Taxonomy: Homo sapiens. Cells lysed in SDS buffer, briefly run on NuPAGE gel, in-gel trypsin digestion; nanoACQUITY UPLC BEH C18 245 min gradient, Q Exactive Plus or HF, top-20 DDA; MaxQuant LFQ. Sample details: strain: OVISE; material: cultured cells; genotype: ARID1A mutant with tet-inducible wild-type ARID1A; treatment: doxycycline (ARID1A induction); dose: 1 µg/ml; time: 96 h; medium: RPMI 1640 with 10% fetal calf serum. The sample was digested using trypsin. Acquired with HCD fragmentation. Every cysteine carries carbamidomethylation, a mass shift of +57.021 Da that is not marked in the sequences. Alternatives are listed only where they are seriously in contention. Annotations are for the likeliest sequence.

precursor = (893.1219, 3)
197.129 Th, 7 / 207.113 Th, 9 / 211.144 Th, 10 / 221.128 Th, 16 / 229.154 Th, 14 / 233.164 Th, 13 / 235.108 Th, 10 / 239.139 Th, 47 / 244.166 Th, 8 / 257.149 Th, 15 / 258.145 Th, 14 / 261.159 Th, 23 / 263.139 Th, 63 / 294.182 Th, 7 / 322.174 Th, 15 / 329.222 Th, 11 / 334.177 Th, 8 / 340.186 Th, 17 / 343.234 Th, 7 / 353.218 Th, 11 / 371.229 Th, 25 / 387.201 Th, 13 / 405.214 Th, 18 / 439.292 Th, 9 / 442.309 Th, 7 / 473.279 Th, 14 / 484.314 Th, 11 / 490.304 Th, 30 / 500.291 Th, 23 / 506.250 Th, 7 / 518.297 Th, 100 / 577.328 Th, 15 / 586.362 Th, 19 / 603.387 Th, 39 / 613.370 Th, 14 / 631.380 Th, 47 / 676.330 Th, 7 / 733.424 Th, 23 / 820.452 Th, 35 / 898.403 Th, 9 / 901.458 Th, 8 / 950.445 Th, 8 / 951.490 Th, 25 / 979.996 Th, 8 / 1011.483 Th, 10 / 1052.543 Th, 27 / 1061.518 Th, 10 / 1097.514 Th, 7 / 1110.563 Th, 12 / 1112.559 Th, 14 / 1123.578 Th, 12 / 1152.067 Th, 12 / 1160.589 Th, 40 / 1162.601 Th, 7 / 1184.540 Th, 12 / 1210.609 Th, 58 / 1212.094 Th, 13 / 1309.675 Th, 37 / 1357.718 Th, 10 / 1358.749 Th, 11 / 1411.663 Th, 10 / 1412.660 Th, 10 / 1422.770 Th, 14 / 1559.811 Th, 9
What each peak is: 229.154 a2, 239.139 b2-H2O, 257.149 b2, 258.145 VSA internal, 340.186 b3-H2O, 371.229 LVSA internal, 577.328 y5, 676.330 b12-NH3++, 733.424 y7, 820.452 y8, 951.490 y9, 979.996 y19++, 1052.543 y10, 1061.518 y20++, 1123.578 y11, 1152.067 b22++, 1160.589 y22++, 1210.609 y12, 1309.675 y13, 1422.770 y14, 1559.811 y15
Peptide matches:
1. (+42.01)-LTTPTYGDLNHLVSATMSGVTTSLR, probability 0.99
PTMs: acetylation on the N-terminus
Elemental formula: C115H189N31O40S
Monoisotopic mass: 2676.3429 Da
Share of listed intensity explained: 40%
Protein: Tubulin beta-6 chain (TUBB6, Q9BUF5)
Position in protein: 217-241
Stretches of unproven order: L1-T2, P4-T5, G7-N10, G19-V20, S23-R25